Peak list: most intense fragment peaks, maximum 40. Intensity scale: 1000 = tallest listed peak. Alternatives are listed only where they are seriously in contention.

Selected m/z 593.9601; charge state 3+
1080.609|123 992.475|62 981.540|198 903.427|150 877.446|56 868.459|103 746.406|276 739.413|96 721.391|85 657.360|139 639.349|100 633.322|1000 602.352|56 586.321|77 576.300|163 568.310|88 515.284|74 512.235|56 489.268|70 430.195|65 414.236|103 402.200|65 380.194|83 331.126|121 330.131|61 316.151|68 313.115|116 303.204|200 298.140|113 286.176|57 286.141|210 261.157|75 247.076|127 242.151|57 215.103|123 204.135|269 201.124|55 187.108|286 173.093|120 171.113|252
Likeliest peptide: TAIQTAAMDMLGGSEVGK [99%]
Modifications: none; Molecular formula: C73H126N20O27S2; Matched intensity: 74%; Cleavages seen: 13 of 17; Source protein: Hydroxysteroid dehydrogenase-like protein 2 (hsdl2, Q6P5L8); Order not shown by the fragments: T1-A2, G13-E15, G17-K18
Ion assignments: y2 at 204.135; y3 at 303.204; y6 at 576.300; y7 at 633.322; y8 at 746.406; y9 at 877.446; y10 at 992.475; b2 at 173.093; b3 at 286.176; b4 at 414.236; b5 at 515.284; b6 at 586.321; b7 at 657.360; b9 at 903.427; y2-NH3 at 187.108; b6-H2O at 568.310; b7-H2O at 639.349; int(LG) at 171.113; int(IQ) at 242.151; int(MD) at 247.076; int(EVG) at 286.141; int(SEV-H2O) at 298.140; int(SEV) at 316.151; int(GGSE) at 331.126

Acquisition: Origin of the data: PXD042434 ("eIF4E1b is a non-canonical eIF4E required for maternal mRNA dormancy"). Taxonomy: Danio rerio. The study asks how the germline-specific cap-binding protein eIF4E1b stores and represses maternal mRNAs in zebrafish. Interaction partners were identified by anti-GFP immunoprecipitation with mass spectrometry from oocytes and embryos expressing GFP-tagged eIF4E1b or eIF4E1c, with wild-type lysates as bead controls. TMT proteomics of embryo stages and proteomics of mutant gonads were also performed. Enzymatic digestion was performed using trypsin. The experiment used HCD for fragmentation.